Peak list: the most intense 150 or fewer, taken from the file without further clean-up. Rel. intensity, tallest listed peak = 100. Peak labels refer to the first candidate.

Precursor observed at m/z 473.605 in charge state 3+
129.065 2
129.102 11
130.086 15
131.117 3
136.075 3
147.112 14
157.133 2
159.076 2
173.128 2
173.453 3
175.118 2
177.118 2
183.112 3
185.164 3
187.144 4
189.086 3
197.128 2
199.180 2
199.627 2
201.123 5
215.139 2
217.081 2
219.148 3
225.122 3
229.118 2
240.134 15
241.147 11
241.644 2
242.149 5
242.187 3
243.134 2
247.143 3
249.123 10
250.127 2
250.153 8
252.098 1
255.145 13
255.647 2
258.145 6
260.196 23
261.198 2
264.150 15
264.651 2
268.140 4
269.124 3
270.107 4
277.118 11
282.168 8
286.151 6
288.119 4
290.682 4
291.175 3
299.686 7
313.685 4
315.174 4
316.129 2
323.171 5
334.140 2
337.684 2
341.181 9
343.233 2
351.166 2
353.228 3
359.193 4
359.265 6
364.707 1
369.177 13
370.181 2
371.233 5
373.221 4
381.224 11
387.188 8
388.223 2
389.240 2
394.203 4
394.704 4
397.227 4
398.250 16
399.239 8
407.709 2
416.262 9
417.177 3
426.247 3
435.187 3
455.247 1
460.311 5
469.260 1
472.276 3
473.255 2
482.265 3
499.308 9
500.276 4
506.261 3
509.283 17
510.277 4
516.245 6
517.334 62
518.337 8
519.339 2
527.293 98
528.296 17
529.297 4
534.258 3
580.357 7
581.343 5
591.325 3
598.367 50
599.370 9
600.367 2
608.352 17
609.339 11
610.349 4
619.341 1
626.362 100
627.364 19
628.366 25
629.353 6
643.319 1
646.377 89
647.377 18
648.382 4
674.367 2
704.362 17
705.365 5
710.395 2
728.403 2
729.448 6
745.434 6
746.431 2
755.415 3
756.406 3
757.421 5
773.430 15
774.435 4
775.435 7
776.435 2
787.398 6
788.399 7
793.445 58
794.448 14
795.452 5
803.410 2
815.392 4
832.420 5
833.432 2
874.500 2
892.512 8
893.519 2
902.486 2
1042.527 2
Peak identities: 626.362 -> b5, 527.293 -> b4, 646.377 -> y6, 517.334 -> y5, 793.445 -> y7, 598.367 -> a5, 628.366 -> y6-18, 260.196 -> y2, 627.364 -> b5 isotope, 647.377 -> y6 isotope, 528.296 -> b4 isotope, 509.283 -> b4-18, 608.352 -> b5-18, 398.250 -> RIQ internal, 773.430 -> b6, 264.150 -> b4(2+), 130.086 -> y1-17, 240.134 -> GTV-18 internal, 147.112 -> y1, 794.448 -> y7 isotope, 255.145 -> b4-18(2+), 381.224 -> b3-18, 277.118 -> FE internal, 129.102 -> y1-18, 609.339 -> b5-17, 249.123 -> FE-28 internal, 599.370 -> a5 isotope, 518.337 -> y5 isotope, 892.512 -> y8, 387.188 -> EGTV internal, 775.435 -> y7-18, 359.265 -> y3, 745.434 -> a6, 286.151 -> b2, 258.145 -> GTV internal, 629.353 -> y6-17, 795.452 -> y7 2nd isotope, 242.149 -> IQ internal, 201.123 -> TV internal, 460.311 -> y4, 270.107 -> EGT-18 internal, 648.382 -> y6 2nd isotope, 268.140 -> b2-18, 313.685 -> b5(2+), 397.227 -> y7(2+), 529.297 -> b4 2nd isotope, 288.119 -> EGT internal, 774.435 -> b6 isotope, 755.415 -> b6-18, 756.406 -> b6-17, 219.148 -> VF-28 internal, 269.124 -> b2-17, 183.112 -> TV-18 internal, 242.187 -> y2-18, 247.143 -> VF internal, 435.187 -> FEGT internal, 334.140 -> FEG internal, 893.519 -> y8 isotope, 159.076 -> GT internal, 261.198 -> y2 isotope, 1042.527 -> b9-18, 173.128 -> TV-28 internal, 519.339 -> y5 2nd isotope, 388.223 -> y7-18(2+), 250.127 -> FE-28 internal isotope, 316.129 -> FEG-18 internal, 255.647 -> b4-18(2+) isotope, 264.651 -> b4(2+) isotope, 874.500 -> y8-18, 776.435 -> y7-18 isotope
Ranked matches: {"ERIQVFEGTVIK": "very strong"}
Intensity explained: 75% | Backbone bonds with an ion: 9 of 11 | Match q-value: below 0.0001 | Residues the ladder does not order: E1-R2, I3-Q4

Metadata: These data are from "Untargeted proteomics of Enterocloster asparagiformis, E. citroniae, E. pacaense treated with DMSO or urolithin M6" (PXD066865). Conditions of this sample: material: cell lysate; treatment: vehicle (DMSO); time: 4 h. Protease for the digest: trypsin. Mass spectrometer used: Orbitrap Fusion.